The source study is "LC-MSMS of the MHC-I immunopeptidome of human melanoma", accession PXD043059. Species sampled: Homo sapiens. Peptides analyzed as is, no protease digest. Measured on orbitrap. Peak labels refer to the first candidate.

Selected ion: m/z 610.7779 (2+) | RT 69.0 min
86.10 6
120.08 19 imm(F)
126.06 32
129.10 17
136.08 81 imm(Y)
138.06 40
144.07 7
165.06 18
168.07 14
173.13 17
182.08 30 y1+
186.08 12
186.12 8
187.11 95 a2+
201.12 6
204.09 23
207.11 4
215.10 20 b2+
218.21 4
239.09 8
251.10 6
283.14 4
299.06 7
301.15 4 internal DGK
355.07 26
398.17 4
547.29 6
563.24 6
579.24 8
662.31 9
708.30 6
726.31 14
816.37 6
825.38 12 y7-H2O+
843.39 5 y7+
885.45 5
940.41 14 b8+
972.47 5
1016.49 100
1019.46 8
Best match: DVYDDGKFVY
Probability: 90%
PTMs: none
Elemental formula: C57H77N11O19
Monoisotopic mass: 1219.5397 Da
Matched intensity: 39%
Bonds covered: 4 of 9
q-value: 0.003
From protein: Ribosomal protein S6 kinase alpha-2 (RPS6KA2, Q15349)
Order not fixed by the main ion series: D1-V2, D4-F8